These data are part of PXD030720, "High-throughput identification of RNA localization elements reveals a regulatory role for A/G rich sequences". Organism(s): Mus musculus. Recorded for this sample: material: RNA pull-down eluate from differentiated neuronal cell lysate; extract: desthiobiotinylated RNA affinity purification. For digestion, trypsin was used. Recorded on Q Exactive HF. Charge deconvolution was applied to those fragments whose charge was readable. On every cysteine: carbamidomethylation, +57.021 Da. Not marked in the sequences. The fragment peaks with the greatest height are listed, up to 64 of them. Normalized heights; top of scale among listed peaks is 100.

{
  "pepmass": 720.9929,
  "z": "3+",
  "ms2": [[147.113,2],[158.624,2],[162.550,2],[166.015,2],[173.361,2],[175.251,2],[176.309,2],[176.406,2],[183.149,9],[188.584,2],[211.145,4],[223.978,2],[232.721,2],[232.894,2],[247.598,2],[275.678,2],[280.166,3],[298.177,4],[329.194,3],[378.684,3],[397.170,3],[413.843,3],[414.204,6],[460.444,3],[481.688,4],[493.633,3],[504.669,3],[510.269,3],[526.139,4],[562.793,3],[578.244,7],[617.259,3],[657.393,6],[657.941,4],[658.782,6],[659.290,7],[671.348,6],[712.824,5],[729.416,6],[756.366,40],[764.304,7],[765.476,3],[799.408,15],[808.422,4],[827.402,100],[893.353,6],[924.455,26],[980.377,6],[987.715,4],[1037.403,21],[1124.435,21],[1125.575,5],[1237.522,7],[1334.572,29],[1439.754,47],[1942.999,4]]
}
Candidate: TARPNSEAPLSGSEDADDSNK
Certainty: 99%
Modified residues: none
Formula: C85H137N27O39
Precursor mass error: +0.1 ppm
Explained intensity: 70%
Backbone bonds with an ion: 11 of 20
Protein match: Eukaryotic translation initiation factor 5B (Eif5b, Q05D44)
Position in protein: 127-147
Taxon: Mus musculus
Peak annotations: 827.402 -> b_8+, 756.366 -> b_7+, 1334.572 -> y_13+, 924.455 -> b_9+, 1124.435 -> y_11+, 1037.403 -> y_10+, 799.408 -> a_8+, 183.149 -> internal-PL-CO, 1237.522 -> y_12+, 578.244 -> y_5+, 659.290 -> y_13-H2O++ isotope, 764.304 -> y_7+, 980.377 -> y_9+, 658.782 -> y_13-H2O++, 893.353 -> y_8+, 414.204 -> b_8++, 298.177 -> internal-PLS, 211.145 -> internal-PL, 481.688 -> y_9-H2O++, 562.793 -> b_11++, 510.269 -> b_10-H2O++, 329.194 -> b_3+, 378.684 -> b_7++, 280.166 -> internal-PLS-H2O, 147.113 -> y_1+